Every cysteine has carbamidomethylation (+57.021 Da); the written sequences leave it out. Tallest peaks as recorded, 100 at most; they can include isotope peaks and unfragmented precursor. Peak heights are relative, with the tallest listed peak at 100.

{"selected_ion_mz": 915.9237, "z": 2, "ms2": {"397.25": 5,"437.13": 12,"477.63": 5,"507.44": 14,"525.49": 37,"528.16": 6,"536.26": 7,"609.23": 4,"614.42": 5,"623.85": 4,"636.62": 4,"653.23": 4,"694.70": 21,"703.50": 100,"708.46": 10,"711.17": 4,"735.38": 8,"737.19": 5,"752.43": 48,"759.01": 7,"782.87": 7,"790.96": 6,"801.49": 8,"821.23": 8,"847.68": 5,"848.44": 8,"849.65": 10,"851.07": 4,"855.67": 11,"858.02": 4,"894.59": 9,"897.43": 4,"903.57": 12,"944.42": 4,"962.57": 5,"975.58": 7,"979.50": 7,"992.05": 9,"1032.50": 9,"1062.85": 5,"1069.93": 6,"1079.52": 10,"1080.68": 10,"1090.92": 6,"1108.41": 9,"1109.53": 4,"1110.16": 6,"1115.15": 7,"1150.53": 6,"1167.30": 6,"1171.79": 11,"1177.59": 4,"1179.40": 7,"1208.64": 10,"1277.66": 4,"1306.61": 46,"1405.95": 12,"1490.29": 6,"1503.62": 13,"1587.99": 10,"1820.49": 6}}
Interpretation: VVEPEVVS(ph)EEEPPSPK - confident, 99%
PTMs: phosphorylation on S8 | Calculated monoisotopic mass: 1829.8336 Da | Error: -0.4 ppm | Matched intensity: 51% | Cleavages seen: 7 of 15 | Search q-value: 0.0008 | Measured neutral mass: 1829.833 Da | Order taken from the database: V1-E3, P4-E5, S8-E10, P12-S14, P15-K16
What each peak is:
  397.25 a4+
  507.44 y5-H2O+
  525.49 y5+
  536.26 b5-H2O+
  653.23 b6+
  703.50 y13-H3PO4++
  752.43 b7+
  894.59 y8-H2O+
  1079.52 y9+ or b10-H3PO4+
  1177.59 b10+
  1208.64 b11-H3PO4+
  1277.66 y11+
  1306.61 b11+
  1405.95 y13-H3PO4+
  1503.62 y13+
  1587.99 b14+

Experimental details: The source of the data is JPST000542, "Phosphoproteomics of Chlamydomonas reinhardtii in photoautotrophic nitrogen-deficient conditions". Sample details: organism: Chlamydomonas reinhardtii; material: cells; genotype: tar1-1 mutant; medium: photoautotrophic, nitrogen-deficient, air with 5% CO2. The digesting enzyme was trypsin. For these measurements the instrument was LTQ Orbitrap. MS2 resolution: low (0.5 m/z tolerance).